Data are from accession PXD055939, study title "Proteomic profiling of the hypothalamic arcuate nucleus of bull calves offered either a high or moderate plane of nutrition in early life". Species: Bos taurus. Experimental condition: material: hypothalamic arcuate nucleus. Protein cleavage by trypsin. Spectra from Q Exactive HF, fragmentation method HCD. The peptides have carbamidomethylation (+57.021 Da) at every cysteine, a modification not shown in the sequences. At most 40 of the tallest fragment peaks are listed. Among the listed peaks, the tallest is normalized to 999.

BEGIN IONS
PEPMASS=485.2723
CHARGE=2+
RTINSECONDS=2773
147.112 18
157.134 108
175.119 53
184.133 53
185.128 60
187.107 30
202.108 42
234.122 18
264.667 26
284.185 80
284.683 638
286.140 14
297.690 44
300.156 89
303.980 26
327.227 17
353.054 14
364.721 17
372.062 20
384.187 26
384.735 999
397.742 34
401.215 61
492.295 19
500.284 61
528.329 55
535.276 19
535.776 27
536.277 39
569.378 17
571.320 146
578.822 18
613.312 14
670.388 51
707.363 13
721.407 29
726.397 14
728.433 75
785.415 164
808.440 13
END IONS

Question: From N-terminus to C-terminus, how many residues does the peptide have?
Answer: Length: 9 residues.

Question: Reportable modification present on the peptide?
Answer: No, none.

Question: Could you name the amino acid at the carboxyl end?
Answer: R, that is, arginine.

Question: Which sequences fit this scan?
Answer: ALDVAVPER
Confidence in the match: 99%

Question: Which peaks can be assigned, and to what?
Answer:
m/z 157.134: a2
m/z 175.119: y1
m/z 185.128: b2
m/z 286.140: internal-DVA
m/z 300.156: b3
m/z 384.187: y3-NH3
m/z 401.215: y3
m/z 500.284: y4
m/z 571.320: y5
m/z 670.388: y6
m/z 785.415: y7